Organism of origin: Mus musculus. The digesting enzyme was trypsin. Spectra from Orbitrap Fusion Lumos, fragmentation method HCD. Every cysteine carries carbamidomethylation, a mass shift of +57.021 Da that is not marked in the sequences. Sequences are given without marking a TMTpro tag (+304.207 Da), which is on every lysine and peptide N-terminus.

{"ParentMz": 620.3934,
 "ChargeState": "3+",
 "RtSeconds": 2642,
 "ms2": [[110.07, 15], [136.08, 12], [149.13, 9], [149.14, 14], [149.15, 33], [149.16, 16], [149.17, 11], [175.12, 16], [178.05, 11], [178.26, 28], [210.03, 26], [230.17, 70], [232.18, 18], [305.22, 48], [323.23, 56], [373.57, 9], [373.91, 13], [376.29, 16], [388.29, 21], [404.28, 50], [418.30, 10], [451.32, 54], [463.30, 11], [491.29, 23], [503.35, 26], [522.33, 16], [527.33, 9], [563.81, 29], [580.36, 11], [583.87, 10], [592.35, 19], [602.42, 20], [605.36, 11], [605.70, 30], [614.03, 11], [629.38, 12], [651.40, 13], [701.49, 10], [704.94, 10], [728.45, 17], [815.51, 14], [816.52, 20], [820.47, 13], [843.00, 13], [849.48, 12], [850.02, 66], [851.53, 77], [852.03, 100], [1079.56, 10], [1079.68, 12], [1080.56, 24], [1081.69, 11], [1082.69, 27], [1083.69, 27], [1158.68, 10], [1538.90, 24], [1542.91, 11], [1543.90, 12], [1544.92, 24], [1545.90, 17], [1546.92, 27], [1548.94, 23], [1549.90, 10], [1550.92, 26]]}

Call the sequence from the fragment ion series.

The neutral mass calculated from the precursor m/z 620.3934 and charge 3+ is 1858.158 Da.

The b ladder begins at 1.007 (a proton) and is read from the N-terminus:
b1 404.28: +403.27 = V with the terminal +304.21
b2 503.35: +99.07 = V
b3 602.42: +99.07 = V
b4 701.49: +99.07 = V
b5 816.52: +115.03 = D
What remains between the final b ion and the whole peptide (MH+, less water)? 1024.64 = a gap (residues unknown)

Reading, N- to C-terminus: VVVVD[1024.64 Da] (unresolved stretches are given as masses).

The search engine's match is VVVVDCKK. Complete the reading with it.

1024.64 = C[Carbamidomethyl]K[TMTpro]K[TMTpro] (calculated 1024.635)
Peptide mass: 1858.153 Da (calculated).

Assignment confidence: 0.99
Assignments: tag ion at 305.22 | a1 at 376.29 | b1 at 404.28 | y1 at 451.32 | b2 at 503.35 | y3(2+) at 522.33 | b3 at 602.42 | y5(2+) at 629.38 | b4 at 701.49 | b7(2+) at 704.94 | y7(2+) at 728.45 | b5 at 816.52 | y4 at 1158.68